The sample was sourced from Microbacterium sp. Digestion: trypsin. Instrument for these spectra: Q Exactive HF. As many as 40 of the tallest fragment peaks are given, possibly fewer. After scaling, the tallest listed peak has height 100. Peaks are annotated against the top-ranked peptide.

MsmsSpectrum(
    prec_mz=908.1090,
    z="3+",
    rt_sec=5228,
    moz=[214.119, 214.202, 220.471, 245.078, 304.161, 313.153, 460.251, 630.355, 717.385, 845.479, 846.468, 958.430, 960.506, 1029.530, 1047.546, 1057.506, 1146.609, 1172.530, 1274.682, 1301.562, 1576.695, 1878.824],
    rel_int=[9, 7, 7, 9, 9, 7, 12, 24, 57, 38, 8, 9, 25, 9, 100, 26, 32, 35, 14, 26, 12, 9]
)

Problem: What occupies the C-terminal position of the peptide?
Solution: Arginine (R).

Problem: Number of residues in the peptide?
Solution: Its length is 26 residues.

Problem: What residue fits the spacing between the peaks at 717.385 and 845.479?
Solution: Observed difference: 128.094. Matching residue: lysine (K). Residue mass: 128.095.

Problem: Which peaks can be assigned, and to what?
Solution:
1047.55 y10
717.39 y7
845.48 y8
1172.53 b11
1146.61 y11
1301.56 b12
1057.51 b10
960.51 y9
630.36 y6
1274.68 y13
460.25 y4
1576.70 b15
958.43 b9
1029.53 y10-H2O
304.16 y2
214.12 b3
245.08 DE internal

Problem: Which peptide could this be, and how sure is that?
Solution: AAASDERAWVDEFGAVSDKSGLGVER
Confidence in the match: 0.99
Next best: n/a

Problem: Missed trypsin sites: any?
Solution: Yes; the enzyme missed 2, after R7 and K19.

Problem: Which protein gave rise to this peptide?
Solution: L-glutamate gamma-semialdehyde dehydrogenase (MLI01_22490, A0A4Y4BAM9, Microbacterium maritypicum), residues 988 to 1013; it is shared, with other genes numbering 3.

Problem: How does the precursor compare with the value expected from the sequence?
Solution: Theoretical m/z 908.1071; mass error +2.1 ppm.